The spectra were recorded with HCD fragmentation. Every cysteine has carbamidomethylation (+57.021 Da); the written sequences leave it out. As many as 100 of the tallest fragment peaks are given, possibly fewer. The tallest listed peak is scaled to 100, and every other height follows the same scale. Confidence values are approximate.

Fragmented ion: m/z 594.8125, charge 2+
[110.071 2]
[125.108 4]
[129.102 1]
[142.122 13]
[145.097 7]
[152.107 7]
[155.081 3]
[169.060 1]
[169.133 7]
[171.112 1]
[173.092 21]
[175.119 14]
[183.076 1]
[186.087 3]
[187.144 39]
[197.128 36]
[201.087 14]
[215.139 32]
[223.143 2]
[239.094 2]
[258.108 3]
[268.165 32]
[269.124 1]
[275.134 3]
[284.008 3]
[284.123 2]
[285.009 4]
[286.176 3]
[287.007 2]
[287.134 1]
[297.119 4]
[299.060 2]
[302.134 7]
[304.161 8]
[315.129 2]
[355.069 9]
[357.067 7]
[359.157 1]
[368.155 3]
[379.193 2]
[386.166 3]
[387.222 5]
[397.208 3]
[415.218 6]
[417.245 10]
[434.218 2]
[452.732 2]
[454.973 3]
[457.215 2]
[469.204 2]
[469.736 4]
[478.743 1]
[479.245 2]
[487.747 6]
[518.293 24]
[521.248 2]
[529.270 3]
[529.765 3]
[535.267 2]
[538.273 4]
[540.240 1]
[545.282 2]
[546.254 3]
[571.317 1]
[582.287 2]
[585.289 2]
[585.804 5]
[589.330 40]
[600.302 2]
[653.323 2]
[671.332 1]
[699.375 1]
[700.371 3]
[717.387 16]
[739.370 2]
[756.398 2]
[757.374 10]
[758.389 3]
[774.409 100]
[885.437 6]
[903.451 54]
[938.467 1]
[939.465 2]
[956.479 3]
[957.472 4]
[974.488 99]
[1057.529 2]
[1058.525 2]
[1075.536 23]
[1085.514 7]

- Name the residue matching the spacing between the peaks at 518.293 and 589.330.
  Difference 71.037, in line with alanine (A) (residue mass 71.037).

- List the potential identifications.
  * LTAEGQATLER	near certain

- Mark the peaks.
  175.119: y1
304.161: y2
417.245: y3
518.293: y4
589.330: y5
717.387: y6
774.409: y7
903.451: y8
974.488: y9
487.747: y9²⁺
1075.536: y10
538.273: y10²⁺
215.139: b2
286.176: b3
415.218: b4
600.302: b6
671.332: b7
287.134: y2-NH3
571.317: y5-H2O
699.375: y6-H2O
756.398: y7-H2O
379.193: y7-NH3²⁺
885.437: y8-H2O
956.479: y9-H2O
478.743: y9-H2O²⁺
1057.529: y10-H2O
529.270: y10-H2O²⁺
197.128: b2-H2O
268.165: b3-H2O
397.208: b4-H2O
582.287: b6-H2O
653.323: b7-H2O
187.144: a2
387.222: a4
585.804: precursor-H2O²⁺
145.097: internal TA-CO
155.081: internal TA-H2O
173.092: internal TA
183.076: internal AE-H2O
186.087: internal GQ
201.087: internal AE
258.108: internal AEG
284.123: internal TAE-H2O
297.119: internal EGQ-H2O
302.134: internal TAE
315.129: internal EGQ
359.157: internal TAEG
386.166: internal AEGQ
479.245: y9-H2O²⁺ iso1
1058.525: y10-H2O iso1